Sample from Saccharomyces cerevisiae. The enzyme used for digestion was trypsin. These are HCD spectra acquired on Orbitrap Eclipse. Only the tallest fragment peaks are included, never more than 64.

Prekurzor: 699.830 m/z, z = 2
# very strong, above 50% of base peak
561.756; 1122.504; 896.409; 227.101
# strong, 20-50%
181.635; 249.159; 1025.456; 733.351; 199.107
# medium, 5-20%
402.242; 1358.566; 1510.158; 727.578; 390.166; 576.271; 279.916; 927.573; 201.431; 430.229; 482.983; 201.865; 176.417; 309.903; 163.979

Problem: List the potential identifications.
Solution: YLPEYSEDNRL
Confidence in the match: firm, 99%
Close rivals: none

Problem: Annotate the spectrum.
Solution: int PE-CO at 199.107, int PE at 227.101, a2 at 249.159, int PEY at 390.166, y3 at 402.242, y9^2 at 561.756, y6 at 733.351, y7 at 896.409, y8 at 1025.456, y9 at 1122.504

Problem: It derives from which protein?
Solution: Plasma membrane-associated coenzyme Q6 reductase PGA3 (PGA3, Q12746), residues 265 to 275.

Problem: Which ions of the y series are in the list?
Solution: y3, y6, y7, y8 and y9.

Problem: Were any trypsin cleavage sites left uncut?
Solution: The enzyme failed to cut after R10, giving a count of 1.

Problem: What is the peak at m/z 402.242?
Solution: The peak at m/z 402.242 is y3: the last 3 residues (NRL), charge 1+.